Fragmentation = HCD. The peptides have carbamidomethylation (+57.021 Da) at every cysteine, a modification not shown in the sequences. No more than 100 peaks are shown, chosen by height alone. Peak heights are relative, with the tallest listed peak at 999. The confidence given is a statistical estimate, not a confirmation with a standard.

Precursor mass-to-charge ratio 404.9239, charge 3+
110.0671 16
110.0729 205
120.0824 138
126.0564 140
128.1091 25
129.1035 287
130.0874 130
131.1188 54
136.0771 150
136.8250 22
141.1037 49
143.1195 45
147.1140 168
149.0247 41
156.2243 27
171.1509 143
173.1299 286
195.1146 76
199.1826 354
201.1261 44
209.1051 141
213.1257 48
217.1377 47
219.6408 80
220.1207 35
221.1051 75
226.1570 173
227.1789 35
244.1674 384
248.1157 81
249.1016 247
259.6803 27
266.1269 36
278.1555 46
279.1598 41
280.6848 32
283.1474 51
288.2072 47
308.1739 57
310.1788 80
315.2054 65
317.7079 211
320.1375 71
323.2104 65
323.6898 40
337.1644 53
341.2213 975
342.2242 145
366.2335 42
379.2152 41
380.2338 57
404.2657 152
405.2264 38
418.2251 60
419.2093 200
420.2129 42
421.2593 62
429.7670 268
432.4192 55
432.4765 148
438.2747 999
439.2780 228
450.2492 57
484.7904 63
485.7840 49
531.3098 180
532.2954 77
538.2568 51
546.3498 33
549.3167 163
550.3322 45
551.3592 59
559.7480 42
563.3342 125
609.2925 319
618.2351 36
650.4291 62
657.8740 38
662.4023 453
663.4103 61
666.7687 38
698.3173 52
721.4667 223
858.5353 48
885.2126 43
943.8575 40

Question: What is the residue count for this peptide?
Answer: 11 amino acid residues.

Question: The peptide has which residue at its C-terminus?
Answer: K = lysine.

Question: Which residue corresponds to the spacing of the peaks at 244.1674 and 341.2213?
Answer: The gap amounts to 97.0539; the matching residue is proline (P) at residue mass 97.0528.

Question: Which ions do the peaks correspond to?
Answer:
m/z 110.0729: imm(H)
m/z 129.1035: y(1)-H2O
m/z 130.0874: y(1)-NH3
m/z 147.1140: y(1)
m/z 195.1146: internal-PP
m/z 199.1826: a(2)
m/z 209.1051: internal-HA
m/z 219.6408: y(4)^2
m/z 226.1570: y(2)-H2O
m/z 227.1789: b(2)
m/z 244.1674: y(2)
m/z 266.1269: internal-QH
m/z 308.1739: internal-HAV
m/z 323.2104: y(3)-H2O
m/z 337.1644: internal-QHA
m/z 341.2213: y(3)
m/z 342.2242: y(3)+i
m/z 379.2152: internal-LQH
m/z 421.2593: internal-HAVL
m/z 429.7670: y(8)^2
m/z 438.2747: y(4)
m/z 439.2780: y(4)+i
m/z 450.2492: internal-LQHA
m/z 551.3592: y(5)
m/z 563.3342: b(5)
m/z 650.4291: y(6)
m/z 662.4023: b(6)
m/z 663.4103: b(6)+i
m/z 721.4667: y(7)

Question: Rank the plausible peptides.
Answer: LLQHAVLPPPK [almost certain]

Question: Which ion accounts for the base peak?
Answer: That's y(4) at m/z 438.2747, in other words the last 4 residues (PPPK), charge 1+.